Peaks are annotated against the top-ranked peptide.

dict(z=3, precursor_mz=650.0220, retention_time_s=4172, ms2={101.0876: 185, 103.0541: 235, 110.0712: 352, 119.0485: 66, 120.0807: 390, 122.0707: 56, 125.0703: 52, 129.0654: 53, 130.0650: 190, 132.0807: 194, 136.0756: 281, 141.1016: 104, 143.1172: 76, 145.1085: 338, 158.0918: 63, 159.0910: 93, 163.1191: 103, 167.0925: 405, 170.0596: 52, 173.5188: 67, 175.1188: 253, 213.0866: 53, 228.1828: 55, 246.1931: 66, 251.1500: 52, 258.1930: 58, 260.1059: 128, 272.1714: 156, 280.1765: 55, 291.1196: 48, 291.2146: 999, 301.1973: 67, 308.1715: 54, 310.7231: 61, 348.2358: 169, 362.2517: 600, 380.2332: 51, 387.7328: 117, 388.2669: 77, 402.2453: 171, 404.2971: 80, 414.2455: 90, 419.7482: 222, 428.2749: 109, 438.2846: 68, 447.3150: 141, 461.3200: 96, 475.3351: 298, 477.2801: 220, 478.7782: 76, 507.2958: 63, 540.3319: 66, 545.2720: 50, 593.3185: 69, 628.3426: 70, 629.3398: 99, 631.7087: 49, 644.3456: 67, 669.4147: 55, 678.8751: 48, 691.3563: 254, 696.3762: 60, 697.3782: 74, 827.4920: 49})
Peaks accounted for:
291.2146  y1
362.2517  y2
475.3351  y3
669.4147  y4
827.4920  y6
414.2455  y6 2+
593.3185  b3
644.3456  parent-NH3 3+
110.0712  imm. H
136.0756  imm. Y
159.0910  imm. W
145.1085  whole tag
Leading candidate: (+144.10)-VWYVSNIDGTH(+57.02)IAK(+144.10)
How sure: 40%
Competing matches: nothing close
Neutral mass: 1947.044 Da

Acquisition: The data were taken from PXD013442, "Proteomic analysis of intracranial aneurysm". The sample is from Homo sapiens. Recorded for this sample: material: brain vessel tissue; groups in itraq mix: control and three intracranial aneurysm subgroups (pooled). Proteolysis was carried out with trypsin. Instrument: LTQ Orbitrap (fragmentation by HCD).